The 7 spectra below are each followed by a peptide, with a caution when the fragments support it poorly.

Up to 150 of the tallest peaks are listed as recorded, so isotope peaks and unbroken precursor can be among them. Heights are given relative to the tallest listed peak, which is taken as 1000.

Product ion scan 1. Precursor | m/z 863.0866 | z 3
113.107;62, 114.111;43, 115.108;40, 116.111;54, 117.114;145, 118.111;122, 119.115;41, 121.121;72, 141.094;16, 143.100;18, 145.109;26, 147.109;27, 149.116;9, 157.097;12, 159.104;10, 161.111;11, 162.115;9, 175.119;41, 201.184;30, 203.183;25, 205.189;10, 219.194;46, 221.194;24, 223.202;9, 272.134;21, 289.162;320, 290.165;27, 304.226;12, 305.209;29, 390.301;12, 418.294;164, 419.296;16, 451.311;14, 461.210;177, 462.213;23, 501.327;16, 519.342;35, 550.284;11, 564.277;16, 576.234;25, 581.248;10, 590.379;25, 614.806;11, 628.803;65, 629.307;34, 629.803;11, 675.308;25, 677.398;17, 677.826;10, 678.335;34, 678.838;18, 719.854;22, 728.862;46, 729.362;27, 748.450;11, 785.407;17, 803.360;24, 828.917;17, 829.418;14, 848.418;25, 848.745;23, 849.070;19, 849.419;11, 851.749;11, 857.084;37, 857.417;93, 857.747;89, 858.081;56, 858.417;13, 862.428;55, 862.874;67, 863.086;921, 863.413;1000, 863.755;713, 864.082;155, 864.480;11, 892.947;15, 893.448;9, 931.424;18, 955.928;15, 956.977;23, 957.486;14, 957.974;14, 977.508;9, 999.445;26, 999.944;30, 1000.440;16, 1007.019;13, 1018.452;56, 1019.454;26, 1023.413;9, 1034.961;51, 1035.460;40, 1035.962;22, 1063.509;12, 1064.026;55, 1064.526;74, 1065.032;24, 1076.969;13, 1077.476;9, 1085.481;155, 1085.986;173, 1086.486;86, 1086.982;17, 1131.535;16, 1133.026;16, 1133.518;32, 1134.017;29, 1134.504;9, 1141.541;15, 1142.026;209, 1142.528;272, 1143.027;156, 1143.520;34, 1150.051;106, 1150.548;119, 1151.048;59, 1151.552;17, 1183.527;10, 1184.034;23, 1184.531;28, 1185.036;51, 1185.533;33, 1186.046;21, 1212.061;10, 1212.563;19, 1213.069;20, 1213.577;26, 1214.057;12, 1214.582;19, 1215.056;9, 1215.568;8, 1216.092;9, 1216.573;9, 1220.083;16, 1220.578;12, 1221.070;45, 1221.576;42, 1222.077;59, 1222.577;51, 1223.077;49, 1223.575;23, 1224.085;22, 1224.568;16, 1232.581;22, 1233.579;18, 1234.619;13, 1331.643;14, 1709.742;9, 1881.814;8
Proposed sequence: (+304.21)-LTASADNQEVTISQQVDGDNR + a sodium ion in place of a proton (+21.982 Da) (site open), 90%
Peaks accounted for: 175.119 is y1; 289.162 is y2; 461.210 is y4; 576.234 is y5; 675.308 is y6; 803.360 is y7; 931.424 is y8; 1018.452 is y9; 1131.535 is y10; 1232.581 is y11; 1331.643 is y12; 955.928 is y17^2; 999.445 is y18^2; 1034.961 is y19^2; 1085.481 is y20^2; 418.294 is b1; 519.342 is b2; 590.379 is b3; 677.398 is b4; 748.450 is b5; 977.508 is b7; 272.134 is y2-NH3; 1076.969 is y20-NH3^2; 501.327 is b2-H2O; 390.301 is a1; 857.084 is prec-H2O^3; 857.417 is prec-NH3^3; 863.086 is prec^3; 305.209 is cleaved tag; 113.107 is tag reporter; 114.111 is tag reporter; 115.108 is tag reporter; 116.111 is tag reporter; 117.114 is tag reporter; 118.111 is tag reporter; 119.115 is tag reporter; 121.121 is tag reporter; 290.165 is y2 isotope; 419.296 is b1 isotope; 462.213 is y4 isotope; 857.747 is prec-NH3^3 isotope; 858.081 is prec-NH3^3 2nd isotope; 858.417 is prec-NH3^3 3rd isotope; 863.413 is prec^3 isotope; 863.755 is prec^3 2nd isotope; 864.082 is prec^3 3rd isotope; 999.944 is y18^2 isotope; 1000.440 is y18^2 2nd isotope; 1019.454 is y9 isotope; 1035.460 is y19^2 isotope; 1035.962 is y19^2 2nd isotope; 1077.476 is y20-NH3^2 isotope; 1085.986 is y20^2 isotope; 1086.486 is y20^2 2nd isotope; 1086.982 is y20^2 3rd isotope; 1233.579 is y11 isotope

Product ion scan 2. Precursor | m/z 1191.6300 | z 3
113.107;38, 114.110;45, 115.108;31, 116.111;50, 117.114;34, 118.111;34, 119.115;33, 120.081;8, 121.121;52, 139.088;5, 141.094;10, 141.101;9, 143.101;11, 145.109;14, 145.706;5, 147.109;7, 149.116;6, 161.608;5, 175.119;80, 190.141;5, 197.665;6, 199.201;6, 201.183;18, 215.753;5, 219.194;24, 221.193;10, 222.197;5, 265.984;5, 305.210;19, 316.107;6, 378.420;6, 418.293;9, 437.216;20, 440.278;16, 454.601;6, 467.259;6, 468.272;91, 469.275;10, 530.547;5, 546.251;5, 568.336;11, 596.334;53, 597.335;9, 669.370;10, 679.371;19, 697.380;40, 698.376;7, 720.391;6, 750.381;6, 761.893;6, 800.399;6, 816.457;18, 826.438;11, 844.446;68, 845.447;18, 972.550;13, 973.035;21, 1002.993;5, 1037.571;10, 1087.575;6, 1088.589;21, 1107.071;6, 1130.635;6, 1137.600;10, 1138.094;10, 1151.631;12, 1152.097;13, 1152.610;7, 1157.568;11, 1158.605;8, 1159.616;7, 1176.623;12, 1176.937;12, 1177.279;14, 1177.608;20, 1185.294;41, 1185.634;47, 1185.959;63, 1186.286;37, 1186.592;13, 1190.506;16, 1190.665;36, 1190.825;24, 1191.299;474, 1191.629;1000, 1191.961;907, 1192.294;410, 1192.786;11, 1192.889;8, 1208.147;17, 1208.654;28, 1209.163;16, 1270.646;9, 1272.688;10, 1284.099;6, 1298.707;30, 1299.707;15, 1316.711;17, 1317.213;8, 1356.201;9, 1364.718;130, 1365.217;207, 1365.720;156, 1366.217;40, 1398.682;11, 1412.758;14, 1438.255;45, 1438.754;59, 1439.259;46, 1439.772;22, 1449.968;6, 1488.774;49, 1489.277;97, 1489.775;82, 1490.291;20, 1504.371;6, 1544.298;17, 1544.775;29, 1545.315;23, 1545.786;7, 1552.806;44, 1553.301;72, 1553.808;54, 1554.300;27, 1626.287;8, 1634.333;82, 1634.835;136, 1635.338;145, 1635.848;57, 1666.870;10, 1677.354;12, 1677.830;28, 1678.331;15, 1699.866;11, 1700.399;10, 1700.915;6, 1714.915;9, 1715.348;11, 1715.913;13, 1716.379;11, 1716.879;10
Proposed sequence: (+304.21)-YQTFPSELQTELFGTARPLPAAVIAEFDR selected as M+1, 99%
Chemical formula: C157[13C]7H251N40[15N]O48; Organism: Phaeodactylum tricornutum
Peaks accounted for: 175.119 is y1; 437.216 is y3; 750.381 is y6; 1088.589 is y10; 1298.707 is y12; 972.550 is y18^2; 1087.575 is y20^2; 1151.631 is y21^2; 1208.147 is y22^2; 1272.688 is y23^2; 1364.718 is y25^2; 1438.255 is y26^2; 1488.774 is y27^2; 1552.806 is y28^2; 468.272 is b1; 596.334 is b2; 697.380 is b3; 844.446 is b4; 1157.568 is b7; 1270.646 is b8; 1137.600 is b17^2; 1666.870 is y16-NH3; 1356.201 is y25-NH3^2; 1544.298 is y28-NH3^2; 679.371 is b3-H2O; 826.438 is b4-H2O; 440.278 is a1; 568.336 is a2; 816.457 is a4; 1185.294 is prec-H2O^3; 1191.299 is prec^3; 305.210 is cleaved tag; 113.107 is tag reporter; 114.110 is tag reporter; 115.108 is tag reporter; 116.111 is tag reporter; 117.114 is tag reporter; 118.111 is tag reporter; 119.115 is tag reporter; 121.121 is tag reporter; 469.275 is b1 isotope; 597.335 is b2 isotope; 845.447 is b4 isotope; 1138.094 is b17^2 isotope; 1185.634 is prec-H2O^3 isotope; 1185.959 is prec-H2O^3 2nd isotope; 1186.286 is prec-H2O^3 3rd isotope; 1191.629 is prec^3 isotope; 1191.961 is prec^3 2nd isotope; 1192.294 is prec^3 3rd isotope; 1208.654 is y22^2 isotope; 1209.163 is y22^2 2nd isotope; 1299.707 is y12 isotope; 1365.217 is y25^2 isotope; 1365.720 is y25^2 2nd isotope; 1366.217 is y25^2 3rd isotope; 1438.754 is y26^2 isotope; 1439.259 is y26^2 2nd isotope; 1439.772 is y26^2 3rd isotope; 1489.277 is y27^2 isotope; 1489.775 is y27^2 2nd isotope; 1553.301 is y28^2 isotope; 1553.808 is y28^2 2nd isotope; 1554.300 is y28^2 3rd isotope

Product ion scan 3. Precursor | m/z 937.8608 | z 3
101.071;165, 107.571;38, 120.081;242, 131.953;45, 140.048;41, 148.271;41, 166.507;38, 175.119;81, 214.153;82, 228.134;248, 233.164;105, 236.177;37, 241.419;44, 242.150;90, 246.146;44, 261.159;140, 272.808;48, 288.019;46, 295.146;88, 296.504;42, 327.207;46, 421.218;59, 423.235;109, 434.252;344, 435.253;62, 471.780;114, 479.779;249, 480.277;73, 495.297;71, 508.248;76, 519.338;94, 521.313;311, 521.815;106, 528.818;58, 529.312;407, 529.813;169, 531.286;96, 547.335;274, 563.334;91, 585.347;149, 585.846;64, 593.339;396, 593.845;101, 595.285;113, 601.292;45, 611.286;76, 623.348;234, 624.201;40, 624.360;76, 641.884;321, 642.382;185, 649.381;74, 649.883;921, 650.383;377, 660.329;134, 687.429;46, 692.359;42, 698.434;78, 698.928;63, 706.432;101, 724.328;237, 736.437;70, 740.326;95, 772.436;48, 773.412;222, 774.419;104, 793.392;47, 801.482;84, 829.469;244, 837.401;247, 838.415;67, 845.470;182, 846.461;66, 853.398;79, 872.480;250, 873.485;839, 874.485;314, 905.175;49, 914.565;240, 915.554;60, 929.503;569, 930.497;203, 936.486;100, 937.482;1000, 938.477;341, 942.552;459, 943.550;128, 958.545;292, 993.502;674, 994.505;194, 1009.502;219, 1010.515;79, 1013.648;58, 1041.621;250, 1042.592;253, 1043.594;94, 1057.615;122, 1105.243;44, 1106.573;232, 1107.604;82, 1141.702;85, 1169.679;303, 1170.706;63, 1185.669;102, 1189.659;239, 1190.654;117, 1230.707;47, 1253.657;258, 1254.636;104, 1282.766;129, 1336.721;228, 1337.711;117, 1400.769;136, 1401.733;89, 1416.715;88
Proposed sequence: unidentified

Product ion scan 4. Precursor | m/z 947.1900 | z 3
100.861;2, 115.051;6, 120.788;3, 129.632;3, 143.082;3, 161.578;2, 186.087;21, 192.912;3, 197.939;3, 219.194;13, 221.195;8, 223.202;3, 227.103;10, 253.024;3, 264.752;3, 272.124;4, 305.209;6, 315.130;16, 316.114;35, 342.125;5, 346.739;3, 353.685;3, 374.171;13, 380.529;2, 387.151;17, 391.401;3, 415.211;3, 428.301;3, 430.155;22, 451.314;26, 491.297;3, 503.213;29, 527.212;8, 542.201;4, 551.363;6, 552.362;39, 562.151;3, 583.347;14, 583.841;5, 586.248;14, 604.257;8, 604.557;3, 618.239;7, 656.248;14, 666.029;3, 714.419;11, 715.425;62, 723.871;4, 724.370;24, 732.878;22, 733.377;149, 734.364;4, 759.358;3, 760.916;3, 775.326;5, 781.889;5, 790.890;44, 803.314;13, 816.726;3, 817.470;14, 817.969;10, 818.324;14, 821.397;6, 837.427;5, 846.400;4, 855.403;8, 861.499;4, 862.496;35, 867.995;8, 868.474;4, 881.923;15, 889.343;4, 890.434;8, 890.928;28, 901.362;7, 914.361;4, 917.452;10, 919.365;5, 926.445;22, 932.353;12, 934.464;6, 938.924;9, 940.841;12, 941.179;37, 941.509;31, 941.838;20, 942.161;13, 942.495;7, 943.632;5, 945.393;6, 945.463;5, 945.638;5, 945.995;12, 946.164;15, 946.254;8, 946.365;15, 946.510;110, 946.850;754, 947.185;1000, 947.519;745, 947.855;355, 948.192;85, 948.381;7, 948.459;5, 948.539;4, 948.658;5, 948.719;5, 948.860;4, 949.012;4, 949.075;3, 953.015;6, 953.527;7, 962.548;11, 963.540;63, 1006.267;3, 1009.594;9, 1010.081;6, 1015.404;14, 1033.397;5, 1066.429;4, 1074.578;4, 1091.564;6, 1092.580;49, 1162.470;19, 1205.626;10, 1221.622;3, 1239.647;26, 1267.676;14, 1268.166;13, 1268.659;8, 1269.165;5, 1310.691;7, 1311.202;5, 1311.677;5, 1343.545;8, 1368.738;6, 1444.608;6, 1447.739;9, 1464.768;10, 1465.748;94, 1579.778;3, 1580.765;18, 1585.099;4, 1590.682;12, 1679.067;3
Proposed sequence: (+304.21)-WK(+304.21)QNPNGSITGIISNSPNFR selected as M+1, 50%
Peaks accounted for: 734.364 is y6; 821.397 is y7; 934.464 is y8; 1205.626 is y11; 837.427 is y16^2; 491.297 is b1; 583.347 is b4^2; 760.916 is b8^2; 817.470 is b9^2; 867.995 is b10^2; 1009.594 is b13^2; 917.452 is y8-NH3; 940.841 is prec-H2O^3; 941.179 is prec-NH3^3; 946.850 is prec^3; 817.969 is b9^2 isotope; 941.509 is prec-NH3^3 isotope; 941.838 is prec-NH3^3 2nd isotope; 947.185 is prec^3 isotope; 947.519 is prec^3 2nd isotope; 947.855 is prec^3 3rd isotope

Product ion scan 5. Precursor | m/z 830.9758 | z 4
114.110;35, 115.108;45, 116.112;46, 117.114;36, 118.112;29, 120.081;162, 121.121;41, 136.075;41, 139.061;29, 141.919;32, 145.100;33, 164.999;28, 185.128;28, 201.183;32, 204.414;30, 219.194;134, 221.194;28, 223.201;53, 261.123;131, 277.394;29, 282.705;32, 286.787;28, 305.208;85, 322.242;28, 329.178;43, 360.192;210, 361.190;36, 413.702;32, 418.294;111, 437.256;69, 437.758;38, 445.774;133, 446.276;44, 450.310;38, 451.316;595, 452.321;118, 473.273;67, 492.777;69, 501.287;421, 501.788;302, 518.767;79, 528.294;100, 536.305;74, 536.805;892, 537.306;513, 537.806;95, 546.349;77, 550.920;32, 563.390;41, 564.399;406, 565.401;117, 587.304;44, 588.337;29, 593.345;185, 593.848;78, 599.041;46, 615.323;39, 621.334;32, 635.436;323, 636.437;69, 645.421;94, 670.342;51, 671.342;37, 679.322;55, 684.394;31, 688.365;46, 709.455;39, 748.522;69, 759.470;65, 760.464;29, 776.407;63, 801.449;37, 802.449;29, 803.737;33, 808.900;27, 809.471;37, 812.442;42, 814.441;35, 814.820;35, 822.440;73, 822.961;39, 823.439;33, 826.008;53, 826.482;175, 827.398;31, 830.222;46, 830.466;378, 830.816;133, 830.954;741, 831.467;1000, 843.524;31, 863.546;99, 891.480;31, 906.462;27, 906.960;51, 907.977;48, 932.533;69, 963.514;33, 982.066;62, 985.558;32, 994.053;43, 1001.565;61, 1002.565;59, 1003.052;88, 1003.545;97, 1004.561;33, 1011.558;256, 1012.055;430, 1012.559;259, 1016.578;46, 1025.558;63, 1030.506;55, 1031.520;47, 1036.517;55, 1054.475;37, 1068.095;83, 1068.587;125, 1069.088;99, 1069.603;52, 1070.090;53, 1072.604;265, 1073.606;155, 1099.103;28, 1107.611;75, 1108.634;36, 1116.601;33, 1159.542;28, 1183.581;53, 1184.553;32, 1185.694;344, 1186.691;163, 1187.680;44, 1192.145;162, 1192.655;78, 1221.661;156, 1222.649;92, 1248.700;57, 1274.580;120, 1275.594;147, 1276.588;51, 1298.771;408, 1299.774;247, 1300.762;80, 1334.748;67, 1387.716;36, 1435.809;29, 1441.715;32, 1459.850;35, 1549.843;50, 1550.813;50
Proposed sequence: (+304.21)-LQVNNQALIPYVLNTLNDEDLALK(+304.21) selected as M+1, 60%; alternatively (+304.21)-LQVNNQALIPYVLN(+0.98)TLNDEDLALK(+304.21), 25%
Organism: Phaeodactylum tricornutum
Peaks accounted for, taking the likeliest candidate: 451.316 is y1; 564.399 is y2; 282.705 is y2^2; 635.436 is y3; 748.522 is y4; 863.546 is y5; 1107.611 is y7; 1221.661 is y8; 1334.748 is y9; 1435.809 is y10; 1549.843 is y11; 1011.558 is y15^2; 1068.095 is y16^2; 418.294 is b1; 546.349 is b2; 645.421 is b3; 759.470 is b4; 1001.565 is b6; 1072.604 is b7; 1185.694 is b8; 1298.771 is b9; 822.961 is y12-H2O^2; 1003.052 is y15-NH3^2; 360.192 is internal-PYV; 473.273 is internal-IPYV; 688.365 is internal-PYVLNT; 136.075 is imm Y; 114.110 is tag reporter; 115.108 is tag reporter; 116.112 is tag reporter; 117.114 is tag reporter; 118.112 is tag reporter; 121.121 is tag reporter; 452.321 is y1 isotope; 565.401 is y2 isotope; 636.437 is y3 isotope; 1002.565 is b6 isotope; 1003.545 is y15-NH3^2 isotope; 1012.055 is y15^2 isotope; 1012.559 is y15^2 2nd isotope; 1073.606 is b7 isotope; 1186.691 is b8 isotope; 1299.774 is b9 isotope

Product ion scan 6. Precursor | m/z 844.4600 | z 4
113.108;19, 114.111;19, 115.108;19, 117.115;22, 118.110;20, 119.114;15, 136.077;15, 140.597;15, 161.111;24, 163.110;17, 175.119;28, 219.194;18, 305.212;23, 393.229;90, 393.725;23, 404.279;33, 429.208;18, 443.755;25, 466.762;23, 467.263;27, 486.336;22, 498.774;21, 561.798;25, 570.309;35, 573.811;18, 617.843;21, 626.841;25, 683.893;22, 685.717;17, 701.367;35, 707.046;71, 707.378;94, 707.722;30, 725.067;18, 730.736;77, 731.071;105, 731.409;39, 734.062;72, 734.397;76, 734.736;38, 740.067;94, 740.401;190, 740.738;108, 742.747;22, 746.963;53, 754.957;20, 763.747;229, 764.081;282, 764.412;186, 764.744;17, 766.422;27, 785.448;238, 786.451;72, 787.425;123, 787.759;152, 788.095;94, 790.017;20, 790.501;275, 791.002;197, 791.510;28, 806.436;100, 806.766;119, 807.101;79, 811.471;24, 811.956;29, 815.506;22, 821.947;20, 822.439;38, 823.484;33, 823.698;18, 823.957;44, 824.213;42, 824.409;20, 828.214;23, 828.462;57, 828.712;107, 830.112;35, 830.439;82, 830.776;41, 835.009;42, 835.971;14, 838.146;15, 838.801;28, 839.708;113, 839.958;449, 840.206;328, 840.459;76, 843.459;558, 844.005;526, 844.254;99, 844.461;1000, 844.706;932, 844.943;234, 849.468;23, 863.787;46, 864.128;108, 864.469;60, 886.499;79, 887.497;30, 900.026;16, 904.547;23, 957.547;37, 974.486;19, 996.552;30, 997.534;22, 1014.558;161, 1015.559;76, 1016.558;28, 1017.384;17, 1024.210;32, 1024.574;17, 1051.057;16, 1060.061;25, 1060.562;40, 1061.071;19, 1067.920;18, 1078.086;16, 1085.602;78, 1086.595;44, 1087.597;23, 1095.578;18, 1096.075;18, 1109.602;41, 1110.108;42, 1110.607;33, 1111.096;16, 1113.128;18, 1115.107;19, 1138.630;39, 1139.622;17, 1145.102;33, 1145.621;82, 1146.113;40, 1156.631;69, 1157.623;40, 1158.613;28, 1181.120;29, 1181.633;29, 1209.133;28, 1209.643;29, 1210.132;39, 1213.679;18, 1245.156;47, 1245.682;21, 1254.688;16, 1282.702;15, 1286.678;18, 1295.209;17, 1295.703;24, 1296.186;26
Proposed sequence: (+304.21)-WGRLDVDTARPLLSM(+15.99)SVAAGATPSDLVVR selected as M+1, 80%; alternatively (+304.21)-WGRLDVDTARP(+15.99)LLSMSVAAGATPSDLVVR selected as M+1, 5%
Organism: Phaeodactylum tricornutum
Peaks accounted for, taking the likeliest candidate: 175.119 is y1; 486.336 is y4; 785.448 is y7; 393.229 is y7^2; 886.499 is y8; 443.755 is y8^2; 957.547 is y9; 1014.558 is y10; 1085.602 is y11; 1156.631 is y12; 707.378 is y27^4; 466.762 is b5^2; 573.811 is b7^2; 1060.061 is b16^2; 707.046 is b16^3; 1109.602 is b17^2; 740.067 is b17^3; 1145.102 is b18^2; 763.747 is b18^3; 787.425 is b19^3; 1209.133 is b20^2; 806.436 is b20^3; 830.112 is b21^3; 1295.209 is b22^2; 863.787 is b22^3; 996.552 is y10-H2O; 997.534 is y10-NH3; 498.774 is y10-H2O^2; 1138.630 is y12-H2O; 570.309 is y12-NH3^2; 1051.057 is b16-H2O^2; 1286.678 is b22-NH3^2; 828.214 is prec-CH4SO^4; 839.708 is prec-H2O^4; 839.958 is prec-NH3^4; 305.212 is cleaved tag; 113.108 is tag reporter; 114.111 is tag reporter; 115.108 is tag reporter; 117.115 is tag reporter; 118.110 is tag reporter; 119.114 is tag reporter; 467.263 is b5^2 isotope; 740.401 is b17^3 isotope; 740.738 is b17^3 2nd isotope; 764.081 is b18^3 isotope; 764.412 is b18^3 2nd isotope; 764.744 is b18^3 3rd isotope; 786.451 is y7 isotope; 787.759 is b19^3 isotope; 788.095 is b19^3 2nd isotope; 806.766 is b20^3 isotope; 807.101 is b20^3 2nd isotope; 828.462 is prec-CH4SO^4 isotope; 828.712 is prec-CH4SO^4 2nd isotope; 830.439 is b21^3 isotope; 830.776 is b21^3 2nd isotope; 840.206 is prec-NH3^4 isotope; 840.459 is prec-NH3^4 2nd isotope; 864.128 is b22^3 isotope; 864.469 is b22^3 2nd isotope; 887.497 is y8 isotope; 1015.559 is y10 isotope; 1016.558 is y10 2nd isotope; 1060.562 is b16^2 isotope; 1061.071 is b16^2 2nd isotope; 1110.108 is b17^2 isotope; 1110.607 is b17^2 2nd isotope; 1209.643 is b20^2 isotope; 1295.703 is b22^2 isotope

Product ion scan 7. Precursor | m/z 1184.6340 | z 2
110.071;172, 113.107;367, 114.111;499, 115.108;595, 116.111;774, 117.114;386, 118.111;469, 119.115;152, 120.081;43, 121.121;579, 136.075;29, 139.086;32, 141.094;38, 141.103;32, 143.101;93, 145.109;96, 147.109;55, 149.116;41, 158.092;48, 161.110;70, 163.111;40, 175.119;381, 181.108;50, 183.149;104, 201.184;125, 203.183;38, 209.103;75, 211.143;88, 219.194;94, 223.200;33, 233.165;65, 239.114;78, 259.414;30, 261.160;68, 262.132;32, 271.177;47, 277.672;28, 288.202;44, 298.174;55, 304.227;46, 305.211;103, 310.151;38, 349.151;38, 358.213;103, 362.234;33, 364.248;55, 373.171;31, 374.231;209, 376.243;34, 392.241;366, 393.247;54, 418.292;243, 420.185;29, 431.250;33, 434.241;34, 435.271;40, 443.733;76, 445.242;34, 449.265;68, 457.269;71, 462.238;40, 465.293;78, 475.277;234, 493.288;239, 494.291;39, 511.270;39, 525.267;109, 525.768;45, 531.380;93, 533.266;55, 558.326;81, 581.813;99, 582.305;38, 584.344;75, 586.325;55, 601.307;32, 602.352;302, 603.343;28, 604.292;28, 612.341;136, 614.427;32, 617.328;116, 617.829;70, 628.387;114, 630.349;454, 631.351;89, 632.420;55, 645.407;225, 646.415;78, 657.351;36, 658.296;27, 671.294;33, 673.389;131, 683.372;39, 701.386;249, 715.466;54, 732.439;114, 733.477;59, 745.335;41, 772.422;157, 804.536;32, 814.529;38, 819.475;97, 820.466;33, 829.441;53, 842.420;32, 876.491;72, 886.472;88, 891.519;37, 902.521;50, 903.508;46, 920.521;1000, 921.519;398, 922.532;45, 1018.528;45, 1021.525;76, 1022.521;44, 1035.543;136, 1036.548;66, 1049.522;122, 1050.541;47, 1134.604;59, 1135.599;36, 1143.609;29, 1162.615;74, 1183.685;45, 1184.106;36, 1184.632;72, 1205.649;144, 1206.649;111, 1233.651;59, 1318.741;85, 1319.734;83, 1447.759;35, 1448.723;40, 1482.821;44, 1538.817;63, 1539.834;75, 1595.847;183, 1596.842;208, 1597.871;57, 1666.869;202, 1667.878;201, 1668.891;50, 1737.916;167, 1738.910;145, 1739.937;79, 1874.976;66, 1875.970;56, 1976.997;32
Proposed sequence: (+304.21)-STHAAGGYIAVDTSSPIFLR selected as M+1, 99%
Chemical formula: C99[13C]7H167N28[15N]O32; Organism: Phaeodactylum tricornutum
Peaks accounted for: 175.119 is y1; 288.202 is y2; 435.271 is y3; 645.407 is y5; 732.439 is y6; 819.475 is y7; 920.521 is y8; 1035.543 is y9; 1134.604 is y10; 1205.649 is y11; 1318.741 is y12; 1538.817 is y14; 1595.847 is y15; 1666.869 is y16; 1737.916 is y17; 1874.976 is y18; 392.241 is b1; 493.288 is b2; 630.349 is b3; 701.386 is b4; 772.422 is b5; 829.441 is b6; 886.472 is b7; 1049.522 is b8; 1162.615 is b9; 1233.651 is b10; 617.328 is b10^2; 1447.759 is b12; 158.092 is y1-NH3; 271.177 is y2-NH3; 628.387 is y5-NH3; 902.521 is y8-H2O; 1018.528 is y9-NH3; 475.277 is b2-H2O; 612.341 is b3-H2O; 683.372 is b4-H2O; 364.248 is a1; 465.293 is a2; 602.352 is a3; 673.389 is a4; 181.108 is internal-HA-CO; 183.149 is internal-PI-CO; 209.103 is internal-HA; 211.143 is internal-PI; 233.165 is internal-IF-CO; 239.114 is internal-TH; 261.160 is internal-IF; 298.174 is internal-SPI; 310.151 is internal-THA; 349.151 is internal-AGGY; 358.213 is internal-PIF; 373.171 is internal-TSSP; 445.242 is internal-SPIF; 110.071 is imm H; 136.075 is imm Y; 305.211 is cleaved tag; 113.107 is tag reporter; 114.111 is tag reporter; 115.108 is tag reporter; 116.111 is tag reporter; 117.114 is tag reporter; 118.111 is tag reporter; 119.115 is tag reporter; 121.121 is tag reporter; 393.247 is b1 isotope; 494.291 is b2 isotope; 617.829 is b10^2 isotope; 631.351 is b3 isotope; 646.415 is y5 isotope; 921.519 is y8 isotope; 1036.548 is y9 isotope; 1135.599 is y10 isotope; 1206.649 is y11 isotope; 1319.734 is y12 isotope; 1596.842 is y15 isotope; 1667.878 is y16 isotope; 1668.891 is y16 2nd isotope; 1738.910 is y17 isotope; 1875.970 is y18 isotope

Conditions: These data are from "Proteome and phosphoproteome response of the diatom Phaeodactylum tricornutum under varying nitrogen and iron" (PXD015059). The origin of the sample is Phaeodactylum tricornutum. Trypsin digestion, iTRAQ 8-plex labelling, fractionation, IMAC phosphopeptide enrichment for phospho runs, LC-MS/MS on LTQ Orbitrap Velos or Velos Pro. Digested with trypsin. MS/MS acquired on LTQ Orbitrap Velos.